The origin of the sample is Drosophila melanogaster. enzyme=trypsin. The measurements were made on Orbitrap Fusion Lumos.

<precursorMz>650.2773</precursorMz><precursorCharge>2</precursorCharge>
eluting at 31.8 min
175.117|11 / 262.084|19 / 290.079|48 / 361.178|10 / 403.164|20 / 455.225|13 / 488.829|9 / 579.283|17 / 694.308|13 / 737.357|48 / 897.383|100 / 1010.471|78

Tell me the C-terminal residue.
Arginine, R.

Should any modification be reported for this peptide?
Yes. Modification entry: carbamidomethylation on C1 and carbamidomethylation on C4.

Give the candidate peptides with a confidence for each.
C[Carbamidomethyl]EIC[Carbamidomethyl]SAAFADR (0.99)

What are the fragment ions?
{"175.117": "y1", "262.084": "a2", "290.079": "b2", "361.178": "y3", "403.164": "b3", "579.283": "y5", "737.357": "y7", "897.383": "y8", "1010.471": "y9"}

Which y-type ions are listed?
y1, y3, y5, y7, y8 and y9.